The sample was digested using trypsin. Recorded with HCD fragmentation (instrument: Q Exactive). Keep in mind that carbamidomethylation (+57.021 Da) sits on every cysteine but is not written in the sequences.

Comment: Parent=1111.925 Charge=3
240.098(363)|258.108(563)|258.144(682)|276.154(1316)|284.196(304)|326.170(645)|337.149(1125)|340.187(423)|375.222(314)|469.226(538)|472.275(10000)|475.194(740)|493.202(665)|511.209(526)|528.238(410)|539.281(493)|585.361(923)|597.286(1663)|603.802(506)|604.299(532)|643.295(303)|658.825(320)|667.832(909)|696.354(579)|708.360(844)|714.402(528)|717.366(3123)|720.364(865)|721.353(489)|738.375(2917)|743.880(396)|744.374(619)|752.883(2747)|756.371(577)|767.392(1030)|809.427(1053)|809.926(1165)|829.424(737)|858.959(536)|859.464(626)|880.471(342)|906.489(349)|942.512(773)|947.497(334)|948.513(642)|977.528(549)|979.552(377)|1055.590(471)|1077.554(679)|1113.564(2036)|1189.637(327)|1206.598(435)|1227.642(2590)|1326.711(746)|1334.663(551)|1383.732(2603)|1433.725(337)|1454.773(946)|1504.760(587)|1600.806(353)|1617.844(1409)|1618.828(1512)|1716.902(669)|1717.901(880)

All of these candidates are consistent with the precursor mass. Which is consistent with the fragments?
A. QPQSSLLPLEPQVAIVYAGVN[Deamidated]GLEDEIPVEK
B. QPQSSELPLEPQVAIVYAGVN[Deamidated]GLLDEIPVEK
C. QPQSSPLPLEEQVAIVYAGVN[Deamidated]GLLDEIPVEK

C; QPQSSPLPLEEQVAIVYAGVN[Deamidated]GLLDEIPVEK.

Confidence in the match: strong, 95%
Identified fragments: 240.10 is internal-EQ-H2O, 258.11 is internal-EQ, 258.14 is y2-H2O, 276.15 is y2, 284.20 is internal-VAI, 326.17 is internal-PVE, 337.15 is b3-NH3, 340.19 is internal-PLE, 375.22 is y3, 469.23 is internal-PLEE, 472.28 is y4, 511.21 is b5-NH3, 528.24 is b5, 585.36 is y5, 597.29 is internal-PLEEQ, 696.35 is internal-PLEEQV, 714.40 is y6, 720.36 is b7-H2O, 721.35 is b7-NH3, 738.38 is b7, 809.43 is y15++, 809.93 is y15++ 13C, 829.42 is y7, 858.96 is y16++, 859.46 is y16++ 13C, 906.49 is y17-H2O++, 942.51 is y8, 948.51 is b9, 1055.59 is y9, 1077.55 is b10, 1206.60 is b11, 1227.64 is y11, 1326.71 is y12, 1334.66 is b12, 1383.73 is y13, 1433.73 is b13, 1454.77 is y14, 1504.76 is b14, 1600.81 is b15-NH3, 1617.84 is b15, 1716.90 is b16, 1717.90 is b16 13C